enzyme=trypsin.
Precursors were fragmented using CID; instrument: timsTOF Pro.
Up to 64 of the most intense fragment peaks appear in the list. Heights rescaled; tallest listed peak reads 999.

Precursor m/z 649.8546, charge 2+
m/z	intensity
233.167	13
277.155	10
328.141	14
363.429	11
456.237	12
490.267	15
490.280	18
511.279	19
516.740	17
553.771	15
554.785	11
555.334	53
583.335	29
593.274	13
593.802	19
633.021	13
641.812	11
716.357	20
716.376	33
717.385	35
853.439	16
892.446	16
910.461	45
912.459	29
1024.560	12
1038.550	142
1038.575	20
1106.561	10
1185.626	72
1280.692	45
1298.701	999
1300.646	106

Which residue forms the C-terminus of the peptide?
K, lysine.

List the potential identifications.
LFKGHPETLEK (confidence 99%)

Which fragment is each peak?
{"1298.701": "prec", "1038.550": "y9", "1185.626": "y10", "555.334": "a5", "910.461": "b8", "716.376": "y6", "583.335": "b5", "511.279": "y9-NH3^2", "490.280": "y4", "892.446": "y8-H2O", "853.439": "y7", "233.167": "a2"}

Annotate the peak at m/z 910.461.
m/z 910.461 is b8: the first 8 residues (LFKGHPET), charge 1+.

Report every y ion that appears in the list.
y4, y6, y7, y9 and y10.

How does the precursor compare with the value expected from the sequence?
Calc. m/z 649.8588, error -6.5 ppm.